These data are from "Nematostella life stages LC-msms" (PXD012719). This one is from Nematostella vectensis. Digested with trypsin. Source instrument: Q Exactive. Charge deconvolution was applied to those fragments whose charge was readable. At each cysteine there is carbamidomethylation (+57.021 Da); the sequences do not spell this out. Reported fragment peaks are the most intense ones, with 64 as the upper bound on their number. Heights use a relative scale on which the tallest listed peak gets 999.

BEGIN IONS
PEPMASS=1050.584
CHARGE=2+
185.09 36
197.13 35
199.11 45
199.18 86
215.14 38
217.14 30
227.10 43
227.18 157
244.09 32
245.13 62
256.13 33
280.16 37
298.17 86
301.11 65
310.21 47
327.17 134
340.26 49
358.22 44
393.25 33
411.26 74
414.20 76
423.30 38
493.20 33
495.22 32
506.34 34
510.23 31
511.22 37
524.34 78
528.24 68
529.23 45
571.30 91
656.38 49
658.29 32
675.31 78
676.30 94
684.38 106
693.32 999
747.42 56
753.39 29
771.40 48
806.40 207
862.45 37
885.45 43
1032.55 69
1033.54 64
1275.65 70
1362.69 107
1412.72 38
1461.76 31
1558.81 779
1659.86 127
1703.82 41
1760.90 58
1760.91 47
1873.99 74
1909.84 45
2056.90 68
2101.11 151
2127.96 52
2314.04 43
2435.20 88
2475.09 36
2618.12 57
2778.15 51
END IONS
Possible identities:
- LLLTTPVSGWGLDTEKLEK: 0.99
PTMs: none | Intensity explained: 35% | Bond coverage: 10 of 18 | Precursor neutral mass: 2099.153 Da | Residues the ladder does not order: G9-W10, G11-L12, T14-K19
Ion assignments: 199.18 [a2], 227.18 [b2], 298.17 [int(TPV)], 340.26 [b3], 423.30 [b4-H2O], 524.34 [b5-H2O], 747.42 [y6], 771.40 [y14-NH3(2+)], 862.45 [y7], 1032.55 [y9], 1275.65 [y11], 1362.69 [y12], 1461.76 [y13], 1558.81 [y14], 1659.86 [y15], 1760.91 [y16], 1873.99 [y17]